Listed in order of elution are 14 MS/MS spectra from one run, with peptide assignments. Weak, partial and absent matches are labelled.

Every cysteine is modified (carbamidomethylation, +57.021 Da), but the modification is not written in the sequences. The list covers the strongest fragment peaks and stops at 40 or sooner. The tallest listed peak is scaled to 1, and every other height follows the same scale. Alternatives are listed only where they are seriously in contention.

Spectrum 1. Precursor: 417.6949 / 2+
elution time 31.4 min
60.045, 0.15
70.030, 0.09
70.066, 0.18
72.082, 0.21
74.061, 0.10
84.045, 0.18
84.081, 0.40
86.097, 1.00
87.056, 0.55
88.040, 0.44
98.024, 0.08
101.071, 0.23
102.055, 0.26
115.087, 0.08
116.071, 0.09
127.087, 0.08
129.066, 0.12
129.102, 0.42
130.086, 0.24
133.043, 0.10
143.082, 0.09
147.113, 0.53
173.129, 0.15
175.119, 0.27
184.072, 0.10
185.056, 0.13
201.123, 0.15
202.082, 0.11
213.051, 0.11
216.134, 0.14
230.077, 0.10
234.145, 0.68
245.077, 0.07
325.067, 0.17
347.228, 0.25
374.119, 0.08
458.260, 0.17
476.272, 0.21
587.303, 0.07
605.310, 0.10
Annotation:
| m/z | ion |
|---|---|
| 147.113 | y1 |
| 234.145 | y2 |
| 347.228 | y3 |
| 476.272 | y4 |
| 605.310 | y5 |
| 230.077 | b2 |
| 129.102 | y1-H2O |
| 130.086 | y1-NH3 |
| 216.134 | y2-H2O |
| 458.260 | y4-H2O |
| 587.303 | y5-H2O |
| 213.051 | b2-NH3 |
| 87.056 | a1 |
| 202.082 | a2 |
| 173.129 | internal LS-CO |
| 201.123 | internal LS |
| 245.077 | internal DE |
| 374.119 | internal DEE |
| 60.045 | imm. S |
| 84.045 | imm. E-H2O |
| 84.081 | imm. K-NH3 |
| 86.097 | imm. L/I |
| 88.040 | imm. D |
| 102.055 | imm. E |
Candidates, best first:
- NDEELSK - 0.99
Mods: none; Formula: C33H55N9O16; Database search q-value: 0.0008

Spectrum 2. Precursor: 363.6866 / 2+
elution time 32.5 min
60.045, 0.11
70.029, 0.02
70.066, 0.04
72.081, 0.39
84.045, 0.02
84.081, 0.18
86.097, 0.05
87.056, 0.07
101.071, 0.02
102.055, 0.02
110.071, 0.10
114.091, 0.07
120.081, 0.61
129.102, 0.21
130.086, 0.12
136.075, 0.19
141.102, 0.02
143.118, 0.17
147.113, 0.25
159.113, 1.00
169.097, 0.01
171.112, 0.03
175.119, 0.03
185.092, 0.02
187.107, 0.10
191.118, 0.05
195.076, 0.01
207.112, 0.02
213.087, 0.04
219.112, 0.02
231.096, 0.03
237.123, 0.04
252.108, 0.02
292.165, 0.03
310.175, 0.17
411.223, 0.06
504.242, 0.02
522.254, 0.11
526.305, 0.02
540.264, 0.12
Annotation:
| m/z | ion |
|---|---|
| 175.119 | y1 |
| 540.264 | y5 |
| 187.107 | b2 |
| 169.097 | b2-H2O |
| 60.045 | a1 |
| 159.113 | a2 |
| 72.081 | imm. V |
| 87.056 | imm. N |
| 110.071 | imm. H |
Candidates, best first:
- SVHGNGR - 0.65
- none of these - 0.35

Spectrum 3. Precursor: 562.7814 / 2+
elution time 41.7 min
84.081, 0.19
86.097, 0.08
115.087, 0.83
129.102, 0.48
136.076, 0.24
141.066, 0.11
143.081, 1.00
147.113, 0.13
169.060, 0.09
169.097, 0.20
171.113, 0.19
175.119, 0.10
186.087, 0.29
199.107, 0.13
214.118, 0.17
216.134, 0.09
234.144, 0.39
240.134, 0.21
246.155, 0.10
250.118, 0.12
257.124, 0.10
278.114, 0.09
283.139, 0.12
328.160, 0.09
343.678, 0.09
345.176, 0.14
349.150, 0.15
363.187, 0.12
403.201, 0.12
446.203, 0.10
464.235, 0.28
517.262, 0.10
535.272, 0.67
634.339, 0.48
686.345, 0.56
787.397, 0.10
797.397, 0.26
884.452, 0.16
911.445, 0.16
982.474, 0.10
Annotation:
| m/z | ion |
|---|---|
| 147.113 | y1 |
| 234.144 | y2 |
| 363.187 | y3 |
| 464.235 | y4 |
| 535.272 | y5 |
| 634.339 | y6 |
| 797.397 | y7 |
| 911.445 | y8 |
| 982.474 | y9 |
| 143.081 | b2 |
| 214.118 | b3 |
| 328.160 | b4 |
| 129.102 | y1-H2O |
| 216.134 | y2-H2O |
| 345.176 | y3-H2O |
| 517.262 | y5-H2O |
| 115.087 | a2 |
| 171.113 | internal VA |
| 186.087 | internal AN |
| 250.118 | internal NY-CO |
| 257.124 | internal AAN |
| 278.114 | internal NY |
| 349.150 | internal ANY |
| 84.081 | imm. K-NH3 |
| 136.076 | imm. Y |
Candidates, best first:
- AAANYVATESK - 0.99
Mods: none; Formula: C48H77N13O18; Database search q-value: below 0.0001

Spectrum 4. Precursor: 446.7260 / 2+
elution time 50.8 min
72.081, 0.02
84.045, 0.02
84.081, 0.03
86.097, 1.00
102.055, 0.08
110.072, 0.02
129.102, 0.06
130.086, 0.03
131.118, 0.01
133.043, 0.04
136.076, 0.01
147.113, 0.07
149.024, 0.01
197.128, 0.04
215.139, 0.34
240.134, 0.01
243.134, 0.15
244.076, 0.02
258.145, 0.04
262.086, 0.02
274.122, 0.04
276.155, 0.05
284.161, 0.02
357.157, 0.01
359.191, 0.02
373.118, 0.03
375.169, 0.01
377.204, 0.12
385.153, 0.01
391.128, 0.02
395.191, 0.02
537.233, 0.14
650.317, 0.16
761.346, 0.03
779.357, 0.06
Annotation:
| m/z | ion |
|---|---|
| 147.113 | y1 |
| 276.155 | y2 |
| 377.204 | y3 |
| 537.233 | y4 |
| 650.317 | y5 |
| 779.357 | y6 |
| 243.134 | b2 |
| 129.102 | y1-H2O |
| 130.086 | y1-NH3 |
| 258.145 | y2-H2O |
| 359.191 | y3-H2O |
| 761.346 | y6-H2O |
| 215.139 | a2 |
| 244.076 | internal CT-H2O |
| 262.086 | internal CT |
| 274.122 | internal IC |
| 357.157 | internal ICT-H2O |
| 373.118 | internal CTE-H2O |
| 375.169 | internal ICT |
| 391.128 | internal CTE |
| 84.045 | imm. E-H2O |
| 84.081 | imm. K-NH3 |
| 86.097 | imm. L/I |
| 102.055 | imm. E |
| 133.043 | imm. C(cam) |
Candidates, best first:
- LEICTEK - 0.99
Mods: only the fixed ones; Formula: C37H65N9O14S; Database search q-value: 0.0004

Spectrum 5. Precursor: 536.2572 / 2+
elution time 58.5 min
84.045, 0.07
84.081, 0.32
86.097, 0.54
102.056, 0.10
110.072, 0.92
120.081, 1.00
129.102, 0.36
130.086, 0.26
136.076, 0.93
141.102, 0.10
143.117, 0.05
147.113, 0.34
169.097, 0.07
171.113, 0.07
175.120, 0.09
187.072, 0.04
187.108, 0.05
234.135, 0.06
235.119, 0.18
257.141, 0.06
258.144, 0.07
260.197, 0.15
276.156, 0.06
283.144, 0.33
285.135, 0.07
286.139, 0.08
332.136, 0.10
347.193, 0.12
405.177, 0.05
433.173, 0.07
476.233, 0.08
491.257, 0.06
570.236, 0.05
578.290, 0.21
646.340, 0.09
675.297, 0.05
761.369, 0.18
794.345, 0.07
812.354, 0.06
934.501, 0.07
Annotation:
| m/z | ion |
|---|---|
| 147.113 | y1 |
| 276.156 | y2 |
| 347.193 | y3 |
| 476.233 | y4 |
| 646.340 | y6 |
| 761.369 | y7 |
| 129.102 | y1-H2O |
| 130.086 | y1-NH3 |
| 258.144 | y2-H2O |
| 283.144 | a2 |
| 143.117 | internal AV-CO |
| 171.113 | internal AV |
| 187.072 | internal DA |
| 286.139 | internal DAV |
| 84.045 | imm. E-H2O |
| 84.081 | imm. K-NH3 |
| 102.056 | imm. E |
| 120.081 | imm. F |
| 136.076 | imm. Y |
Candidates, best first:
- FYDAVEAEK - 0.90
Mods: none; Formula: C49H70N10O17; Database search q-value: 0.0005

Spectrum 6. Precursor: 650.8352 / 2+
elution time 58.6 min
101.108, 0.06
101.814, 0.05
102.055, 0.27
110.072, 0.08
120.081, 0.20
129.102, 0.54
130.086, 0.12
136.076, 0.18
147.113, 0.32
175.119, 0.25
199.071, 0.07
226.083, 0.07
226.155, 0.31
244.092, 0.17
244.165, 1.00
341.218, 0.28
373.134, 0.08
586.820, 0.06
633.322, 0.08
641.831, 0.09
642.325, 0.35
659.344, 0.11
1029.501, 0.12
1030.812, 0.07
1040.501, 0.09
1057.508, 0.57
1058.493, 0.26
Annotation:
| m/z | ion |
|---|---|
| 147.113 | y1 |
| 244.165 | y2 |
| 659.344 | y6 |
| 244.092 | b2 |
| 373.134 | b3 |
| 642.325 | b5 |
| 1057.508 | b9 |
| 129.102 | y1-H2O |
| 130.086 | y1-NH3 |
| 226.155 | y2-H2O |
| 226.083 | b2-H2O |
| 102.055 | a1 |
| 641.831 | prec-H2O++ |
| 101.108 | imm. K |
| 120.081 | imm. F |
Candidates, best first:
- ENEIRPFGNPK - 0.99
Mods: none; Formula: C57H89N17O18; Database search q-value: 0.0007

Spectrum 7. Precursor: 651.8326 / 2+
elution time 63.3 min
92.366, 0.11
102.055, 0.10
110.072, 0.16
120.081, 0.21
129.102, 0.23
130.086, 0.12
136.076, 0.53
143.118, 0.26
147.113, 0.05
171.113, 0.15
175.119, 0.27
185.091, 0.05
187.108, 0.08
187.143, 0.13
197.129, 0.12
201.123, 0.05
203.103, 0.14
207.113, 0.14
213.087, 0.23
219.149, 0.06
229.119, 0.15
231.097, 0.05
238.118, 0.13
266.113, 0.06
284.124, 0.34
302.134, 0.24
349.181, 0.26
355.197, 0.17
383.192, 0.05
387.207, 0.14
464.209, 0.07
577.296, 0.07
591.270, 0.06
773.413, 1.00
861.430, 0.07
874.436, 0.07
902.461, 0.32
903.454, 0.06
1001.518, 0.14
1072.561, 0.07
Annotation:
| m/z | ion |
|---|---|
| 175.119 | y1 |
| 349.181 | y3 |
| 464.209 | y4 |
| 577.296 | y5 |
| 773.413 | y7 |
| 387.207 | y7++ |
| 902.461 | y8 |
| 1001.518 | y9 |
| 1072.561 | y10 |
| 231.097 | b2 |
| 302.134 | b3 |
| 213.087 | b2-H2O |
| 284.124 | b3-H2O |
| 383.192 | b4-H2O |
| 102.055 | a1 |
| 203.103 | a2 |
| 143.118 | internal AV-CO |
| 171.113 | internal AV |
| 197.129 | internal PV |
| 201.123 | internal VE-CO |
| 229.119 | internal VE |
Candidates, best first:
- ETAVEPVLDSSR - 0.99
Mods: none; Formula: C54H91N15O22; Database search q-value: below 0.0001

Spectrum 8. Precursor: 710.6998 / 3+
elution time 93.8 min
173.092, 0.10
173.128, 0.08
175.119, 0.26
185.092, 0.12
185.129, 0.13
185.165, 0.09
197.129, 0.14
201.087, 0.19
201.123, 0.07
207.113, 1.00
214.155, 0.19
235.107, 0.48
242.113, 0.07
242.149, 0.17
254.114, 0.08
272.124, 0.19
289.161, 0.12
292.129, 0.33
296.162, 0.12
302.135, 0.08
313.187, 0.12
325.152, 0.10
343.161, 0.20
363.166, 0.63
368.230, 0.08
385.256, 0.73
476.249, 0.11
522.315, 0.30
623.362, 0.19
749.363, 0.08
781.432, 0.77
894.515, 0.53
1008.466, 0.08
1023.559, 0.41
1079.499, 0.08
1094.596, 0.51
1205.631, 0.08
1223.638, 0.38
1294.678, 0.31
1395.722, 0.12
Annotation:
| m/z | ion |
|---|---|
| 175.119 | y1 |
| 385.256 | y3 |
| 522.315 | y4 |
| 623.362 | y5 |
| 781.432 | y7 |
| 894.515 | y8 |
| 1023.559 | y9 |
| 1094.596 | y10 |
| 1223.638 | y11 |
| 1294.678 | y12 |
| 1395.722 | y13 |
| 235.107 | b2 |
| 363.166 | b3 |
| 476.249 | b4 |
| 368.230 | y3-NH3 |
| 1205.631 | y11-H2O |
| 207.113 | a2 |
| 173.092 | internal TA |
| 185.129 | internal LA |
| 201.087 | internal AE |
| 214.155 | internal QL-CO |
| 242.149 | internal QL |
| 254.114 | internal AEA-H2O |
| 272.124 | internal AEA |
| 292.129 | internal YQ |
| 302.135 | internal TAE |
| 313.187 | internal QLA |
Candidates, best first:
- AYQLASTTAEAELASTHPIR - 0.99
Mods: none; Formula: C92H148N26O32; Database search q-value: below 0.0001

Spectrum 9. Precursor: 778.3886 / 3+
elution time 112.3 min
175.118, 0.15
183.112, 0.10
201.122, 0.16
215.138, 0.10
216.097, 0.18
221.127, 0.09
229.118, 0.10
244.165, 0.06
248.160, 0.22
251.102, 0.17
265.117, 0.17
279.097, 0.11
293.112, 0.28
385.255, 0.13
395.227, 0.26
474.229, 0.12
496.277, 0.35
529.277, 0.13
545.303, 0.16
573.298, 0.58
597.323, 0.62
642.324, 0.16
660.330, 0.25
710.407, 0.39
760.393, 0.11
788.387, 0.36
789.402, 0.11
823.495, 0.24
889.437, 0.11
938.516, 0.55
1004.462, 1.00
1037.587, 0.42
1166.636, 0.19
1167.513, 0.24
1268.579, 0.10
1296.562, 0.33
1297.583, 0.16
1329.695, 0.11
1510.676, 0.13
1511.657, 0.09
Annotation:
| m/z | ion |
|---|---|
| 248.160 | y2 |
| 395.227 | y3 |
| 496.277 | y4 |
| 597.323 | y5 |
| 710.407 | y6 |
| 823.495 | y7 |
| 938.516 | y8 |
| 1037.587 | y9 |
| 1166.636 | y10 |
| 1329.695 | y11 |
| 474.229 | b4 |
| 573.298 | b5 |
| 660.330 | b6 |
| 788.387 | b7 |
| 889.437 | b8 |
| 1004.462 | b9 |
| 1167.513 | b10 |
| 1296.562 | b11 |
| 1510.676 | b13 |
| 642.324 | b6-H2O |
| 545.303 | a5 |
| 760.393 | a7 |
| 1268.579 | a11 |
| 183.112 | internal TV-H2O |
| 201.122 | internal TV |
| 215.138 | internal IT |
| 216.097 | internal SQ |
| 229.118 | internal EV |
| 251.102 | internal DY-CO |
| 265.117 | internal YE-CO |
| 279.097 | internal DY |
| 293.112 | internal YE |
Candidates, best first:
- SRETVSQTDYEVDLITTFTK - 0.99
Mods: none; Formula: C101H161N25O38; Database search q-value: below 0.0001

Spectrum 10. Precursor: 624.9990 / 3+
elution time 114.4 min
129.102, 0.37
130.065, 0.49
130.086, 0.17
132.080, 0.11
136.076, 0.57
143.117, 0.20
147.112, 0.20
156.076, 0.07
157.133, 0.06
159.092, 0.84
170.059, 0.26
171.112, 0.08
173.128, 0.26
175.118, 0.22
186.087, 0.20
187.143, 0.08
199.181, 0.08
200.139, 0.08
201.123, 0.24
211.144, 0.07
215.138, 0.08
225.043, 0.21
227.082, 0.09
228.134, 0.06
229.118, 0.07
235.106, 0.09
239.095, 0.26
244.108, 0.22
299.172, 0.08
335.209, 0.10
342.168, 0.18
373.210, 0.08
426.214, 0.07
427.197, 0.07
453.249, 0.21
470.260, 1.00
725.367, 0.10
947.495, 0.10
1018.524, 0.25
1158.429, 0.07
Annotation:
| m/z | ion |
|---|---|
| 147.112 | y1 |
| 373.210 | y3 |
| 470.260 | y4 |
| 947.495 | y8 |
| 1018.524 | y9 |
| 244.108 | b2 |
| 129.102 | y1-H2O |
| 130.086 | y1-NH3 |
| 426.214 | b4-H2O |
| 725.367 | b7-NH3 |
| 299.172 | internal IAN |
| 159.092 | imm. W |
Candidates, best first:
- WGISIANIADFSKPPEK - 0.90
Mods: none; Formula: C87H133N21O25; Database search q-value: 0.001

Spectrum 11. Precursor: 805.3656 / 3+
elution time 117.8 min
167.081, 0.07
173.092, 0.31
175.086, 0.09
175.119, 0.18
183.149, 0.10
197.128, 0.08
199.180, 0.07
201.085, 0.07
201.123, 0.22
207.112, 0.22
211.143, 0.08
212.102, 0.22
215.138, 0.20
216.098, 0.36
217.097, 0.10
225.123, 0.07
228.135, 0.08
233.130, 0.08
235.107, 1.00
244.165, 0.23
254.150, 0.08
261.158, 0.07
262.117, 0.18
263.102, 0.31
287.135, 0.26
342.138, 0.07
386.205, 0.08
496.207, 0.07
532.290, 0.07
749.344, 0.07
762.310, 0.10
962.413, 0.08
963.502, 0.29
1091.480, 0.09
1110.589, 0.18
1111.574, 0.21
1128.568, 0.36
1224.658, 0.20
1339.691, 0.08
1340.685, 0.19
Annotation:
| m/z | ion |
|---|---|
| 496.207 | y4 |
| 762.310 | y6 |
| 962.413 | y8 |
| 1091.480 | y9 |
| 263.102 | b2 |
| 235.107 | a2 |
Candidates, best first:
- DFFNASSLAEQLESIHESM(ox)DK - 0.90
Mods: oxidation on M19; Formula: C103H156N26O39S; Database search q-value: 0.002

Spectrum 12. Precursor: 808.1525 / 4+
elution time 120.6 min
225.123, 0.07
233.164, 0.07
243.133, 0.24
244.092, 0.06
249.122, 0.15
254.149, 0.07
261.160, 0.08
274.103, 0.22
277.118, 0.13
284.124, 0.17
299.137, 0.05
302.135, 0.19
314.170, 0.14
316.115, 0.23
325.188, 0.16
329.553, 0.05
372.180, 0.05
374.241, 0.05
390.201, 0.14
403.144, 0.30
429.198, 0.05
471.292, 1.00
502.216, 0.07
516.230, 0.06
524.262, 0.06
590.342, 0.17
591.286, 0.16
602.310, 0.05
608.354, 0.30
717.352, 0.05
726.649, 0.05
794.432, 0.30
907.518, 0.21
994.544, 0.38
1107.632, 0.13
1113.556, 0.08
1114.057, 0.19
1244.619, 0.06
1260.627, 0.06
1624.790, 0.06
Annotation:
| m/z | ion |
|---|---|
| 374.241 | y3 |
| 471.292 | y4 |
| 608.354 | y5 |
| 794.432 | y6 |
| 907.518 | y7 |
| 994.544 | y8 |
| 1107.632 | y9 |
| 1624.790 | y14 |
| 1113.556 | y20++ |
| 302.135 | b3 |
| 502.216 | b5 |
| 284.124 | b3-H2O |
| 225.123 | internal EL-H2O |
| 233.164 | internal FL-CO |
| 243.133 | internal EL |
| 249.122 | internal EF-CO |
| 261.160 | internal FL |
| 274.103 | internal SDA |
| 277.118 | internal EF |
| 314.170 | internal AEL |
| 316.115 | internal DAE |
| 325.188 | internal PNL |
| 372.180 | internal ELE |
| 390.201 | internal LEF |
| 403.144 | internal SDAE |
| 429.198 | internal DAEL |
| 524.262 | internal SLWH |
| 1114.057 | y20++ M+1 |
Candidates, best first:
- VSDAELEFLTGSDKIDDESALSLWHPNLK - 0.90
Mods: none; Formula: C143H221N35O50; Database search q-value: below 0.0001

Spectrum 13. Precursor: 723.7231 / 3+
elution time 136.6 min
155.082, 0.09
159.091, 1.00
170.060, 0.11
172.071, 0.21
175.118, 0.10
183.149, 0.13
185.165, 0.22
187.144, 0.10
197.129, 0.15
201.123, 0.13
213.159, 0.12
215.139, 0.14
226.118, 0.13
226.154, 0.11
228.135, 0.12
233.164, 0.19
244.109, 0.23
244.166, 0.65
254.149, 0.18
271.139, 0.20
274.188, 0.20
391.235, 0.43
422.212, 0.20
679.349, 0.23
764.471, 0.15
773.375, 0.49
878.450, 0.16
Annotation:
| m/z | ion |
|---|---|
| 244.166 | y2 |
| 391.235 | y3 |
| 764.471 | y6 |
| 172.071 | b2 |
| 422.212 | b4 |
| 679.349 | b7 |
| 226.154 | y2-H2O |
| 228.135 | internal LN |
| 159.091 | imm. W |
Candidates, best first:
- NGLHVGTPTDLNWLFIFPK - 0.90
Mods: none; Formula: C104H153N25O26; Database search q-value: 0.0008

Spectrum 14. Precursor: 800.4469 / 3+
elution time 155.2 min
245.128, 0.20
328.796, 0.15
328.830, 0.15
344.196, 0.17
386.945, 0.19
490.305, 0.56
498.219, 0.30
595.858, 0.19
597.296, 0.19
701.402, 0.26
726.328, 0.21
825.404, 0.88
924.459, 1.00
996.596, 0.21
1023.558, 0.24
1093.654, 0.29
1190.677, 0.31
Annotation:
| m/z | ion |
|---|---|
| 490.305 | y4 |
| 996.596 | y8 |
| 1093.654 | y9 |
| 595.858 | y10++ |
| 498.219 | b5 |
| 597.296 | b6 |
| 825.404 | b8 |
| 924.459 | b9 |
| 1023.558 | b10 |
| 245.128 | internal PF |
| 344.196 | internal PFV |
| 701.402 | internal PPFVFL |
Candidates, best first:
- VPGEDVVEVVVSPPFVFLPFVK - 0.90
Mods: none; Formula: C118H179N23O30; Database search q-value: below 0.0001

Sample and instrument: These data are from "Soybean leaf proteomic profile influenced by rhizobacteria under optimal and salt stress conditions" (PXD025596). Origin (species): Glycine max. Leaf protein extracted with a plant total protein kit after methanol/acetone washes, tryptic digestion, shotgun LC-MS/MS on Orbitrap, Mascot search against soybean RefSeq. The sample: material: leaf; setting: growth chamber, vermiculite; time: 28 days after planting. Digestion protease: trypsin. Analysis was carried out on Q Exactive HF.